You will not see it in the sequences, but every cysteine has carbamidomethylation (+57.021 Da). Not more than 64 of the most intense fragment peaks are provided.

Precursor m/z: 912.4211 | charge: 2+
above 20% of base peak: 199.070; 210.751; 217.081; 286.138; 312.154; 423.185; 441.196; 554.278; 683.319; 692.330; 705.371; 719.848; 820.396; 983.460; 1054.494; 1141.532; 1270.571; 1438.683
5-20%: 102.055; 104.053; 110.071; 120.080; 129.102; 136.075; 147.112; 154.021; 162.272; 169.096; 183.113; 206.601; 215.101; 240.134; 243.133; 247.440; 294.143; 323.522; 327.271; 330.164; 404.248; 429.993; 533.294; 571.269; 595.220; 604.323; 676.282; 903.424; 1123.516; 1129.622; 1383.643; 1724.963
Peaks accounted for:
102.055,imm E
129.102,y1-H2O+
136.075,imm Y
147.112,y1+
199.070,int SE-H2O
217.081,int SE
243.133,int EL
294.143,b3-H2O+
312.154,b3+
330.164,int ISE
404.248,y3+
423.185,b4-H2O+
441.196,b4+
533.294,y4+
554.278,b5+
571.269,y10++
604.323,y5+
683.319,b6+
692.330,y12++
705.371,y6+
820.396,y7+
903.424,precursor-H2O++
983.460,y8+
1054.494,y9+
1123.516,y10-H2O+
1141.532,y10+
1270.571,y11+
1383.643,y12+
Suggested sequence: (-17.03)-QISELESAYDTAEKEK, 0.90
Chemical formula: C78H122N18O32
Theoretical neutral mass: 1822.8473 Da
Cleavages seen: 12 of 15
Observed mass: 1822.828 Da

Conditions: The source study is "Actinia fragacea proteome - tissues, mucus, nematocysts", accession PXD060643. The biological source of the sample is Actinia fragacea. The sample: extract: SDT buffer protein extract, trypsin digest. The peptides result from digestion with trypsin. How were the spectra acquired? On Q Exactive HF, using HCD.